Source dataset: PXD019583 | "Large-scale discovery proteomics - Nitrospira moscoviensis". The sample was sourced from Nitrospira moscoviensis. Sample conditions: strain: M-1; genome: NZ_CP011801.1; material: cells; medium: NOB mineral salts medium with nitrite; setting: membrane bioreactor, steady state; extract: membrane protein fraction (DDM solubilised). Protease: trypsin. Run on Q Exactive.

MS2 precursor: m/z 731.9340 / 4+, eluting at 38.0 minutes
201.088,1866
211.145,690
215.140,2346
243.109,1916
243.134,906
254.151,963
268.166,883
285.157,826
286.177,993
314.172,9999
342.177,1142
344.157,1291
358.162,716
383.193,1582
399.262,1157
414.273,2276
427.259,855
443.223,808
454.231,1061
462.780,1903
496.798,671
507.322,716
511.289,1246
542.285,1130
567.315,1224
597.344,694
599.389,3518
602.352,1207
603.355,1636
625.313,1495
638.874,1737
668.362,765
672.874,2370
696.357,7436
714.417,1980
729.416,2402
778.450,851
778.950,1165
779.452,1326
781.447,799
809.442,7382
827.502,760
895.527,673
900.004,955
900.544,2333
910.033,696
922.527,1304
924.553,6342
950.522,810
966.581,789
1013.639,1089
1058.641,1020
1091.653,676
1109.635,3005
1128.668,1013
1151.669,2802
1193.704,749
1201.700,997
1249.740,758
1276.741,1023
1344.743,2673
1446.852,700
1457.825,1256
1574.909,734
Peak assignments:
internal AE: 201.09
internal IP: 211.15
internal EI-CO: 215.14
internal EI: 243.13
internal PVG: 254.15
internal GPI: 268.17
internal VNA: 285.16
a3: 286.18
b3: 314.17
internal PVGE: 383.19
a4: 399.26
y4: 414.27
b4: 427.26
internal QPID: 454.23
y9++: 462.78
internal PIDGK: 511.29
internal PVGEAL: 567.32
y6: 599.39
y12-NH3++: 603.36
y13-NH3++: 638.87
y7: 714.42
a8: 781.45
b8: 809.44
y8: 827.50
y18++: 910.03
y9: 924.55
y19++: 966.58
y21++: 1058.64
y11: 1109.64
y23++: 1151.67
y25++: 1249.74
y13-NH3: 1276.74
Matches: {"IAEIPVGEALIGRVVNAIGQPIDGKGPIK": "90%"}
Monoisotopic mass: 2923.6859 Da; Bonds covered: 12 of 28; Taxon: Nitrospira moscoviensis; Measured neutral mass: 2923.707 Da